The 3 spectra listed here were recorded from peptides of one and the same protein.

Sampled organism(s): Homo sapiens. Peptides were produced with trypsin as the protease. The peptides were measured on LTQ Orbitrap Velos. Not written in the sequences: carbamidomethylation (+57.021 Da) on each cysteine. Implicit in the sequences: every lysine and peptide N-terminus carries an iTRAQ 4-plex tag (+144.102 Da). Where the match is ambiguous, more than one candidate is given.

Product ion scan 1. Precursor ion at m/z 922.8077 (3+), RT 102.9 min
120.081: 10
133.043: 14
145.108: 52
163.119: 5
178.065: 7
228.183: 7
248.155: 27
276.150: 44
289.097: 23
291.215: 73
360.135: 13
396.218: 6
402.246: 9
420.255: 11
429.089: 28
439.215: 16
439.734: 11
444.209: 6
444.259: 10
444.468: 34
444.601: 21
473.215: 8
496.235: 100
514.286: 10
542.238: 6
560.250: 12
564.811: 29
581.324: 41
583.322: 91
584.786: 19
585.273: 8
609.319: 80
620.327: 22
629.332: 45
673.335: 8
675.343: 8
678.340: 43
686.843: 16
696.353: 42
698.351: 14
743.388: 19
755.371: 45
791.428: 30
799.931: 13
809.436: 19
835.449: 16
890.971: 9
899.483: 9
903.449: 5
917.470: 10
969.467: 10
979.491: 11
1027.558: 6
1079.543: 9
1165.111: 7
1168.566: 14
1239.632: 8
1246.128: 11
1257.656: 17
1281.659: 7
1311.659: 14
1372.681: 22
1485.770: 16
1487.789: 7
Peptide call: MYGISLCQAILDETKGDYEK (firm)
Fragment annotation: y1+ = 291.215, y2+ = 420.255, y3+ = 583.322, y4+ = 698.351, y5+ = 755.371, y6+ = 1027.558, y6++ = 514.286, y7++ = 564.811, y8+ = 1257.656, y8++ = 629.332, y9+ = 1372.681, y9++ = 686.843, y10+ = 1485.770, y10++ = 743.388, y11++ = 799.931, y12++ = 835.449, y13++ = 899.483, y14++ = 979.491, y16++ = 1079.543, y19++ = 1246.128, b1+ = 276.150, b2+ = 439.215, b3+ = 496.235, b4+ = 609.319, b5+ = 696.353, b6+ = 809.436, b7+ = 969.467, b9+ = 1168.566, b10+ = 1281.659, y2-H2O+ = 402.246, y8-H2O+ = 1239.632, y8-H2O++ = 620.327, y13-NH3++ = 890.971, b5-H2O+ = 678.340, b6-H2O+ = 791.428, a1+ = 248.155, a4+ = 581.324, int CQ = 289.097, int CQA = 360.135, int LCQA = 473.215, imm C(cam) = 133.043, cleaved tag = 145.108

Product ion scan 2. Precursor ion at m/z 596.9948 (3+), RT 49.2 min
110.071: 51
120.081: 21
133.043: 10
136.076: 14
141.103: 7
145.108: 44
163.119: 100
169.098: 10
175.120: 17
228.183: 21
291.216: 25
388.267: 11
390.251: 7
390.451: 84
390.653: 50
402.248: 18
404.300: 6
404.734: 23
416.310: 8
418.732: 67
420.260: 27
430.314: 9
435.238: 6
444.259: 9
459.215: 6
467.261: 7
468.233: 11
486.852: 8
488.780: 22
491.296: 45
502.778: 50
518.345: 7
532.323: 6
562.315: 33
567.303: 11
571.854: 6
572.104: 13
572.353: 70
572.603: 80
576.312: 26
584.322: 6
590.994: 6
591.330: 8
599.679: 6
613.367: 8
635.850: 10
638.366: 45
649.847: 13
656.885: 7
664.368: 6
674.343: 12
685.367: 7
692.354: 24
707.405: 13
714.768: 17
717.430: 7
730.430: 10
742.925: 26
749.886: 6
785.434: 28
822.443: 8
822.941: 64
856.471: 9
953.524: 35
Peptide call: CATSKPAFFAEK (firm)
Fragment annotation: y1+ = 291.216, y2+ = 420.260, y3+ = 491.296, y4+ = 638.366, y5+ = 785.434, y6+ = 856.471, y7+ = 953.524, y8++ = 613.367, y9++ = 656.885, y10++ = 707.405, y11++ = 742.925, b5++ = 418.732, b6++ = 467.261, b7++ = 502.778, b8++ = 576.312, b9++ = 649.847, b10++ = 685.367, b11++ = 749.886, y2-H2O+ = 402.248, b3-H2O+ = 459.215, b8-H2O++ = 567.303, prec-H2O+++ = 590.994, int ATSK = 532.323, imm F = 120.081, imm C(cam) = 133.043, cleaved tag = 145.108, prec-H2O+++ 13C = 591.330

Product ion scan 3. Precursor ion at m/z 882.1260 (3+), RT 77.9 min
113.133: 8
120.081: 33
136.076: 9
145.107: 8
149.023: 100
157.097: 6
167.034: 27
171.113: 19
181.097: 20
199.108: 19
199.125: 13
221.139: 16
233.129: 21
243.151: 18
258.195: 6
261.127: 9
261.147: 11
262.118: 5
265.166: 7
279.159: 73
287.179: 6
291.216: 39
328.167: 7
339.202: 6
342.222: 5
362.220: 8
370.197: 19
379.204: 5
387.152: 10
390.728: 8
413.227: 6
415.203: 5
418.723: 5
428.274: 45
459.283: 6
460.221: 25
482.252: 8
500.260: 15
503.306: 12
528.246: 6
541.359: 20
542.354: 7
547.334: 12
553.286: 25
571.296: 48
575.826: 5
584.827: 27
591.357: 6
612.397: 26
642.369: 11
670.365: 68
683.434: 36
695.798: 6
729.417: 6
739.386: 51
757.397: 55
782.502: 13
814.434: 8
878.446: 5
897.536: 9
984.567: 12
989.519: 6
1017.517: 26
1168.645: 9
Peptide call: GGPGSAVSPYPTFNPSSDVAALHK (firm)
Fragment annotation: y1+ = 291.216, y2+ = 428.274, y3+ = 541.359, y4+ = 612.397, y5+ = 683.434, y5++ = 342.222, y6+ = 782.502, y7+ = 897.536, y8+ = 984.567, y10+ = 1168.645, y10++ = 584.827, y14++ = 814.434, b4+ = 413.227, b5+ = 500.260, b6+ = 571.296, b7+ = 670.365, b8+ = 757.397, b10+ = 1017.517, y10-H2O++ = 575.826, b5-H2O+ = 482.252, b6-H2O+ = 553.286, b8-H2O+ = 739.386, a7+ = 642.369, a10+ = 989.519, int AV = 171.113, int PT-H2O = 181.097, int PT = 199.108, int FN = 262.118, int PSSD = 387.152, int PTFN = 460.221, imm F = 120.081, imm Y = 136.076

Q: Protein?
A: Annexin A1 (ANXA1, P04083).

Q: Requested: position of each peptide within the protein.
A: GGPGSAVSPYPTFNPSSDVAALHK (30-53), CATSKPAFFAEK (270-281), MYGISLCQAILDETKGDYEK (318-337).

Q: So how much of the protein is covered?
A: Sequence coverage is 16% (56 of 346 residues).